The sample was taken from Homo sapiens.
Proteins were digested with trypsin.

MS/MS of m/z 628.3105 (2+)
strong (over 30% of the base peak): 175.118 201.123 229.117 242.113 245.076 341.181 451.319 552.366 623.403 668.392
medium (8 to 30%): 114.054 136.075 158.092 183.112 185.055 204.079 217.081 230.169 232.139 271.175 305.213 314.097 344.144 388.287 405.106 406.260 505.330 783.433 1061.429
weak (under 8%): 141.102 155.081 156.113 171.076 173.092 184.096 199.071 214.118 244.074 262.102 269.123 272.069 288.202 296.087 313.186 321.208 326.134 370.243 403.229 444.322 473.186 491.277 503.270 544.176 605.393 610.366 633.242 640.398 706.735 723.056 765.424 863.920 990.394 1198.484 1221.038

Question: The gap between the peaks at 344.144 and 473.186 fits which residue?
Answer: A residue mass of 129.043, that of glutamate (E), matches the observed gap of 129.042.

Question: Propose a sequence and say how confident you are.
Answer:
1. DLDEC[Carbamidomethyl]ATK[TMTpro] [very strong]

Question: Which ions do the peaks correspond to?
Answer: {"201.123": "a2", "229.117": "b2", "305.213": "tag ion", "326.134": "b3-H2O", "344.144": "b3", "405.106": "int(DEC[Carbamidomethyl])", "451.319": "y1", "473.186": "b4", "552.366": "y2", "605.393": "y3-H2O", "623.403": "y3", "765.424": "y4-H2O", "783.433": "y4"}

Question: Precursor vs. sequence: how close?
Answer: Compared with the calculated m/z (628.3116), the error amounts to -1.8 ppm.

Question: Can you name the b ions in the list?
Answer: b2, b3 and b4.

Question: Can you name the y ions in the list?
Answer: y1, y2, y3 and y4.

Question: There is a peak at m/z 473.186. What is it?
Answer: m/z 473.186 is b4: the first 4 residues (DLDE), charge 1+.